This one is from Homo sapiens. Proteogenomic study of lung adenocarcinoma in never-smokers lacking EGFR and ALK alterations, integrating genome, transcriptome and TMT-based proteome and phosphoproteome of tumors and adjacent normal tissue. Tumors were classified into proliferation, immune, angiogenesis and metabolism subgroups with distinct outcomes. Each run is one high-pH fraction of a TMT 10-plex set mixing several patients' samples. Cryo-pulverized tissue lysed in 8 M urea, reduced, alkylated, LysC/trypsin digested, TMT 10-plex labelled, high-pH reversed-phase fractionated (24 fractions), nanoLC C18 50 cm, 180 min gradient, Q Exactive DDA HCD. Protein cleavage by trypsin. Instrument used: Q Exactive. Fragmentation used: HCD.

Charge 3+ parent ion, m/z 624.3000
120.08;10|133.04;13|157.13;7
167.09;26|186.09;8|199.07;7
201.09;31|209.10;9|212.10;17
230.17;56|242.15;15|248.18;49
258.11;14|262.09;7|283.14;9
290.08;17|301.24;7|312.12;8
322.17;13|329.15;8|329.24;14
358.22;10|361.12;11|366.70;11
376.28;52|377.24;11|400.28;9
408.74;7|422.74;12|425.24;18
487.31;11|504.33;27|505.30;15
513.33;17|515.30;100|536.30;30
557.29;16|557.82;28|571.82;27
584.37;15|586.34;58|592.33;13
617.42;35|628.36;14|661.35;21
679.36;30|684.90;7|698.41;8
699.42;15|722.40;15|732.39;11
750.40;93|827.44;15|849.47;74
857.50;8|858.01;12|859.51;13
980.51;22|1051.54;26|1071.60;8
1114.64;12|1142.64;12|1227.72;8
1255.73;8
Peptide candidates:
* [+229.1629]-FQSSAVMALQEAC[+57.0215]EA | secure
Error: -1.2 ppm
Share of listed intensity explained: 35%
Source protein: Histone H3.1 (H3C1, P68431)
Species: Homo sapiens
Neutral mass: 1869.878 Da
Termini: one end was not made by the enzyme
Residues whose order the peaks leave open: L9-A15
Assignments: 750.40 -> b5 | 849.47 -> b6 | 230.17 -> tag ion | 201.09 -> y2-H2O | 679.36 -> b4 | 1051.54 -> b8 | 980.51 -> b7 | 661.35 -> b4-H2O | 505.30 -> b2 | 722.40 -> a5 | 592.33 -> b3 | 133.04 -> imm(C(cam)) | 732.39 -> b5-H2O | 361.12 -> y3-H2O | 377.24 -> b1 | 120.08 -> imm(F) | 329.15 -> int QEA